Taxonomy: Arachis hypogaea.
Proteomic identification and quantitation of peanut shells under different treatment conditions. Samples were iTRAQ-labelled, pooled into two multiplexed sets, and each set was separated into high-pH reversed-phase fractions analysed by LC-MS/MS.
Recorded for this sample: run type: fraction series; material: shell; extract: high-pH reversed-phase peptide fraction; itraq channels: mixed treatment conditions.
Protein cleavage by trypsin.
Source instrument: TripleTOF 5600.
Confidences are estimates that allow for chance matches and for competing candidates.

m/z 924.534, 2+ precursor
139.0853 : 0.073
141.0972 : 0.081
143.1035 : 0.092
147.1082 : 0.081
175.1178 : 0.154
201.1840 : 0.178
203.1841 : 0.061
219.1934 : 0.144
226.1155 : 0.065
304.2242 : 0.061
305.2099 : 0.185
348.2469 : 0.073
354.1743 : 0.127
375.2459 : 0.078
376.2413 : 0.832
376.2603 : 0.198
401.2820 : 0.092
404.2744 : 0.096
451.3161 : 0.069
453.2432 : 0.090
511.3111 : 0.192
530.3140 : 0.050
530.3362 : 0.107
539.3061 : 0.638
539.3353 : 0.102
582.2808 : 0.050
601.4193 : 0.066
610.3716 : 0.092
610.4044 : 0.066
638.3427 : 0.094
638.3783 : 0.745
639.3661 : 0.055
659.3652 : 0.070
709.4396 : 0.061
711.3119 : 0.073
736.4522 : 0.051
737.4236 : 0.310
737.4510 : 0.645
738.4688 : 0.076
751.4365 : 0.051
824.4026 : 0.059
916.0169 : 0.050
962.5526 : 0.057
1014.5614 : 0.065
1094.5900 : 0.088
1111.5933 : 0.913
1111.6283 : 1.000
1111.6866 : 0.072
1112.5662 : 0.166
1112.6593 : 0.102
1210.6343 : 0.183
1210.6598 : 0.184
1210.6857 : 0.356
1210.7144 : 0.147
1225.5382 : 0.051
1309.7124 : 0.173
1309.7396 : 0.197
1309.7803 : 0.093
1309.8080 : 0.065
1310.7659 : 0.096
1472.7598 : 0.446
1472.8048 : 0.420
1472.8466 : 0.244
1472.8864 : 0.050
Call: [+304.2054]-AYVVPQQVEELLR - 99%
Modifications: an iTRAQ 8-plex tag on the N-terminus
Elemental formula: C77[13C]7H138N21[15N]O24
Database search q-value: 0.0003
Precursor neutral mass: 1847.053 Da
Peak identities: y1 at 175.1178; int PQ at 226.1155; intact tag at 305.2099; a1 at 348.2469; int PQQ at 354.1743; b1 at 376.2413; y3 at 401.2820; int VPQQ at 453.2432; a2 at 511.3111; y4 at 530.3362; b2 at 539.3061; int PQQVE at 582.2808; a3 at 610.3716; b3 at 638.3783; y5 at 659.3652; b4 at 737.4510; prec-NH3++ at 916.0169; b6 at 962.5526; y8 at 1014.5614; y9-NH3 at 1094.5900; y9 at 1111.5933; y10 at 1210.6857; y11 at 1309.7396; y12 at 1472.8048